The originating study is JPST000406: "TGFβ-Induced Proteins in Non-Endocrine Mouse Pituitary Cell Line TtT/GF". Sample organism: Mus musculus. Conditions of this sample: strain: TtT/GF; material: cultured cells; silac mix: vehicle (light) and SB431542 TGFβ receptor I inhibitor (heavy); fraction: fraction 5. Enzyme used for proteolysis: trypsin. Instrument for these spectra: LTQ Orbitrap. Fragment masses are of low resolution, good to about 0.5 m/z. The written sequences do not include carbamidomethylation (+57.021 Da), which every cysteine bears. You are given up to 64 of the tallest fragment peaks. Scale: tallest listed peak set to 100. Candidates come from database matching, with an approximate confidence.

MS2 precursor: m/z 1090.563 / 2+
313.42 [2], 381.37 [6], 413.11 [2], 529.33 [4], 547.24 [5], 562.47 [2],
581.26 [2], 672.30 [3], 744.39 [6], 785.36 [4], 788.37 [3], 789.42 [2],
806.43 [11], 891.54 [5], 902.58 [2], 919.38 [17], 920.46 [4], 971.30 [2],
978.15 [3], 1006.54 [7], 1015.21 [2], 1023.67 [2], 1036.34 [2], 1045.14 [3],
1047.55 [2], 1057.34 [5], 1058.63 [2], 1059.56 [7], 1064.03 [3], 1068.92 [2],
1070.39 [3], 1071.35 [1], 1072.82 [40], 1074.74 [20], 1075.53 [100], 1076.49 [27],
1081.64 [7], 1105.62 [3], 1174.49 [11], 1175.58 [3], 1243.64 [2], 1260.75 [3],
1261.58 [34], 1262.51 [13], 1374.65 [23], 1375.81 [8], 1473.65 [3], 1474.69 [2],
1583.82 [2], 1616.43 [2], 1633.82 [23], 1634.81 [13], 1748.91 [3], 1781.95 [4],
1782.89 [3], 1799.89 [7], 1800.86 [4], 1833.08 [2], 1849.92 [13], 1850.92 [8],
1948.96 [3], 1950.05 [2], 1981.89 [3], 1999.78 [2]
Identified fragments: 381.37 (y3+), 529.33 (b5-H2O+), 547.24 (b5+), 744.39 (y6+), 788.37 (b7-H2O+), 806.43 (b7+), 902.58 (b8-NH3+), 919.38 (b8+), 920.46 (b8+ 13C), 1006.54 (b9+), 1023.67 (y18++), 1058.63 (y9-NH3+), 1075.53 (y9+), 1076.49 (y9+ 13C), 1081.64 (precursor-H2O++), 1105.62 (b10+), 1174.49 (y10+), 1175.58 (y10+ 13C), 1243.64 (y11-H2O+), 1261.58 (y11+), 1262.51 (y11+ 13C), 1374.65 (y12+), 1375.81 (y12+ 13C), 1473.65 (y13+), 1474.69 (y13+ 13C), 1583.82 (b14+), 1633.82 (y14+), 1634.81 (y14+ 13C), 1748.91 (y15+), 1781.95 (b16-H2O+), 1799.89 (b16+), 1800.86 (b16+ 13C), 1849.92 (y16+), 1850.92 (y16+ 13C), 1948.96 (y17+), 1950.05 (y17+ 13C), 1981.89 (b18-H2O+)
Top candidate: K(+6.02)PVTDCVISVPSFFTDAER(+6.02) (confident)
Modified residues: a heavy SILAC label on K1 and a heavy SILAC label on R19
Calculated mass: 2179.1022 Da
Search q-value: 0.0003
Protein: Heat shock protein 105 kDa (Hsph1, Q61699)
Protein's organism: Mus musculus
Neutral mass: 2179.111 Da